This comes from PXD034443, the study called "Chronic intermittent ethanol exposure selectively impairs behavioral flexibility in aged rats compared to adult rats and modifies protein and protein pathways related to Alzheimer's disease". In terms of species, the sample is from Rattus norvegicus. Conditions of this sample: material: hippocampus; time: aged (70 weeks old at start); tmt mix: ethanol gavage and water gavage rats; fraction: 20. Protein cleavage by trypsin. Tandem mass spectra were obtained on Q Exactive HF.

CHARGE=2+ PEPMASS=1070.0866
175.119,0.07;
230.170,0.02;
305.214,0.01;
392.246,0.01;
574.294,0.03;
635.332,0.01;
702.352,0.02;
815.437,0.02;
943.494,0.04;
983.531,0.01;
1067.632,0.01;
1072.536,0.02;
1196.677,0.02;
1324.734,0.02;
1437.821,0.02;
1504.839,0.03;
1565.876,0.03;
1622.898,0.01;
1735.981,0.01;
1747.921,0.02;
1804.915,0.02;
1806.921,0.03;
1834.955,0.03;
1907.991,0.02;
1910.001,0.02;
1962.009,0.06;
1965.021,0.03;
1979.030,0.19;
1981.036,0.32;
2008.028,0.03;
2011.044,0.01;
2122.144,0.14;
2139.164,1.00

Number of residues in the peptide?
Number of residues: 13.

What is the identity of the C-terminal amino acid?
R (arginine).

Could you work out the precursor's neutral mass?
2138.159 Da, from (m/z − 1.00728) × 2.

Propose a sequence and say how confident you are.
(+304.21)-SNEK(+304.21)EQLQGLNDR (confident)

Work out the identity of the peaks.
| m/z | ion |
|---|---|
| 175.119 | y1 |
| 574.294 | y5 |
| 702.352 | y6 |
| 815.437 | y7 |
| 943.494 | y8 |
| 1072.536 | y9 |
| 1504.839 | y10 |
| 1747.921 | y12 |
| 392.246 | b1 |
| 635.332 | b3 |
| 1067.632 | b4 |
| 1196.677 | b5 |
| 1324.734 | b6 |
| 1437.821 | b7 |
| 1565.876 | b8 |
| 1622.898 | b9 |
| 1735.981 | b10 |
| 2139.164 | parent |
| 305.214 | tag ion |

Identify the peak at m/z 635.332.
The signal at m/z 635.332 is annotated b3: the first 3 residues (SNE), charge 1+.